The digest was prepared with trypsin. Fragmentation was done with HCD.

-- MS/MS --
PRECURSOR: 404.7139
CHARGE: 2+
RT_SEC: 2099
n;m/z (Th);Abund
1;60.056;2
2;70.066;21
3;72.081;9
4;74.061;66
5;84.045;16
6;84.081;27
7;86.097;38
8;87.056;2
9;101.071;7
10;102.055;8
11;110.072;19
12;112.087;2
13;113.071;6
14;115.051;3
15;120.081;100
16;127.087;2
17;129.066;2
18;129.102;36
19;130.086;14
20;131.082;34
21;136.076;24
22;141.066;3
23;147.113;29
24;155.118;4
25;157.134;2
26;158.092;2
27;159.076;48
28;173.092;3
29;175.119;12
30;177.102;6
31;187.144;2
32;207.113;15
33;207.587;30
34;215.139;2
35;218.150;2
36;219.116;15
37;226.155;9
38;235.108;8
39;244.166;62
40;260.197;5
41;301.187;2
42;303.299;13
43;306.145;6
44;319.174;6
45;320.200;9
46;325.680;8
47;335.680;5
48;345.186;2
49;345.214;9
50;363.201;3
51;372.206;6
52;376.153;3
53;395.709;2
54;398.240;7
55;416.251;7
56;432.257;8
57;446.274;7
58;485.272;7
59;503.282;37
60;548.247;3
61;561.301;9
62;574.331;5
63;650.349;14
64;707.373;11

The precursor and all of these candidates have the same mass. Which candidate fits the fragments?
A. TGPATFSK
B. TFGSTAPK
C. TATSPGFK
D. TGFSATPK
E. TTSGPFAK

D
The b and y ion matches total 5 for A, 6 for B, 3 for C, 10 for D and 3 for E.

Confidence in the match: 99%
Explained peaks:
| m/z | ion |
|---|---|
| 147.113 | y1 |
| 244.166 | y2 |
| 345.214 | y3 |
| 416.251 | y4 |
| 503.282 | y5 |
| 650.349 | y6 |
| 325.680 | y6++ |
| 707.373 | y7 |
| 159.076 | b2 |
| 306.145 | b3 |
| 129.102 | y1-H2O |
| 130.086 | y1-NH3 |
| 226.155 | y2-H2O |
| 398.240 | y4-H2O |
| 485.272 | y5-H2O |
| 345.186 | y7-H2O++ |
| 141.066 | b2-H2O |
| 74.061 | a1 |
| 131.082 | a2 |
| 395.709 | prec-H2O++ |
| 173.092 | internal AT |
| 207.113 | internal FS-CO |
| 235.108 | internal FS |
| 70.066 | P immonium |
| 84.081 | K-NH3 immonium |
| 120.081 | F immonium |